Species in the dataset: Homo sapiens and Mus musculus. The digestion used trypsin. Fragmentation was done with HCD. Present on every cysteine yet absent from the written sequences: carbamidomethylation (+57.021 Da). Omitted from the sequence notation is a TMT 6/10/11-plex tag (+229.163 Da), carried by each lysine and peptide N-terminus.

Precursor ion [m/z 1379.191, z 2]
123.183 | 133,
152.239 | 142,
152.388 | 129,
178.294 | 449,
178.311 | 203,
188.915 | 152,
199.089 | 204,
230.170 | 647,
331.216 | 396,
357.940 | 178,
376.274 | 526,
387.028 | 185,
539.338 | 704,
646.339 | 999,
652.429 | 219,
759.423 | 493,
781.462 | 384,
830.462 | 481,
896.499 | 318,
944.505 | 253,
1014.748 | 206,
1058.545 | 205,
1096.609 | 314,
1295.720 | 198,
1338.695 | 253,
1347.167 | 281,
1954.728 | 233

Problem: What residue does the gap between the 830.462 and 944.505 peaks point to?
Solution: The gap equals 114.043 and corresponds to asparagine (N), which has a residue mass of 114.043.

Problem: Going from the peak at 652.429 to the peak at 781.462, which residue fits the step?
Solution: The difference is 129.033, which corresponds to glutamate (E), residue mass 129.043.

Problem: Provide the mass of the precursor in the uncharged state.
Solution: 2756.367 Da, from (m/z − 1.00728) × 2.

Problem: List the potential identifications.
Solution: TWELANNM(ox)QEAQSIDEIYK
P(correct): 0.99

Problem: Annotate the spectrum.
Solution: 646.339 is b3, 539.338 is y2, 230.170 is tag ion, 376.274 is y1, 759.423 is b4, 830.462 is b5, 331.216 is b1, 781.462 is y4, 896.499 is y5, 1096.609 is y7, 944.505 is b6, 652.429 is y3, 1058.545 is b7

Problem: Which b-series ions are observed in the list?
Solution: b1, b3, b4, b5, b6 and b7.

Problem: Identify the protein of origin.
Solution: COP9 signalosome complex subunit 5 (COPS5, Q92905, Homo sapiens), residues 12 to 30 (not unique: other genes encoding it, 1).